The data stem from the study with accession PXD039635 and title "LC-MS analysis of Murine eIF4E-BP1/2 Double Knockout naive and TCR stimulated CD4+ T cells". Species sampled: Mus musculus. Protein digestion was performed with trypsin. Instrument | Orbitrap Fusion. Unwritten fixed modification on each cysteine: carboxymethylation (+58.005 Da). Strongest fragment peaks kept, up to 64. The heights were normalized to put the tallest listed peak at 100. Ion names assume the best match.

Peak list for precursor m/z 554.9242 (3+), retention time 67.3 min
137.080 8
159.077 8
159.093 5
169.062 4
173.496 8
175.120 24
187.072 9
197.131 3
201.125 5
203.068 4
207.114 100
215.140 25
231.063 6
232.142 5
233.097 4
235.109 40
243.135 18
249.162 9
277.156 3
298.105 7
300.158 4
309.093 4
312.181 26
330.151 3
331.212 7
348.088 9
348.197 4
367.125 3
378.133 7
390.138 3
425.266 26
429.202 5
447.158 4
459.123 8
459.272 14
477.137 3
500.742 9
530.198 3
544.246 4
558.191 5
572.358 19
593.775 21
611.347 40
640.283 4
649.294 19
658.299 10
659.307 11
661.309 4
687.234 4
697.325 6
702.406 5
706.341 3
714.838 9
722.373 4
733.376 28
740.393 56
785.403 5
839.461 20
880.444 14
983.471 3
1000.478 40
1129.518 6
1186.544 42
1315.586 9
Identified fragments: y1 175.120 | y2 312.181 | y3 425.266 | y4 611.347 | y5 740.393 | y6 839.461 | y7 1000.478 | y7^2 500.742 | y8 1129.518 | y9 1186.544 | y9^2 593.775 | y10 1315.586 | y10^2 658.299 | y11^2 714.838 | b2 235.109 | b3 348.197 | y10-18^2 649.294 | a2 207.114 | int(EG-28) 159.077 | int(EG-18) 169.062 | int(EG) 187.072 | int(LE-28) 215.140 | int(LE) 243.135 | int(YL-28) 249.162 | int(YL) 277.156 | int(LEG) 300.158 | int(GEC) 348.088 | int(ECV) 390.138 | int(LEGE) 429.202 | int(GECV) 447.158 | Imm-W 159.093
Likeliest peptide: AYLEGECVEWLHR 99%
Modifications: only the fixed ones
Chemical formula: C74H107N19O23S
Theoretical neutral mass: 1661.7508 Da
Precursor neutral mass: 1661.751 Da
Order not fixed by the main ion series: A1-Y2